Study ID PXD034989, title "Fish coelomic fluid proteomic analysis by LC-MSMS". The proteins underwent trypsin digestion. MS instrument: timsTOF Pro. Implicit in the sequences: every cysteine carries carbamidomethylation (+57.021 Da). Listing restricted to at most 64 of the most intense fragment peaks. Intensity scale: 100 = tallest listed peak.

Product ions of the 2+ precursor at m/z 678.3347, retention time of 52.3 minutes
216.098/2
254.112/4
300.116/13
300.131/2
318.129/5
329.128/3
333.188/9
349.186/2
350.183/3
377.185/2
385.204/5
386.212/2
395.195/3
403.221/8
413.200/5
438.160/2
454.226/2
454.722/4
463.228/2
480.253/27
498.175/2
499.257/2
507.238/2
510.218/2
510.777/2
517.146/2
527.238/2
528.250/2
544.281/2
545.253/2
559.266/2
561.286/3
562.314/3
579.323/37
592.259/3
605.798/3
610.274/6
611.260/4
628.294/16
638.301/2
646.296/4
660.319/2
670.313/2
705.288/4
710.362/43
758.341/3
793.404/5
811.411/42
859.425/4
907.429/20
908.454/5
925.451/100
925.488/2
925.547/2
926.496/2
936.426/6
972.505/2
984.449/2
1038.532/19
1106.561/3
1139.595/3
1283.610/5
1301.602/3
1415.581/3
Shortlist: {"ESTINTMVFTGR": "99%"}
Error: -0.2 ppm
Explained intensity: 75%
Bond coverage: 8 of 11
Residues the ladder does not order: E1-S2, T10-R12
Identified fragments: 925.451 y(8), 710.362 y(6), 811.411 y(7), 579.323 y(5), 480.253 y(4), 907.429 y(8)-H2O, 1038.532 y(9), 628.294 b(6)-H2O, 300.116 b(3)-H2O, 333.188 y(3), 318.129 b(3), 413.200 b(4)-H2O, 793.404 y(7)-H2O, 646.296 b(6), 454.722 y(8)-NH3++, 1139.595 y(10), 561.286 y(10)-H2O++, 463.228 y(8)++, 216.098 int. NT, 527.238 b(5)-H2O, 545.253 b(5), 454.226 y(8)-H2O++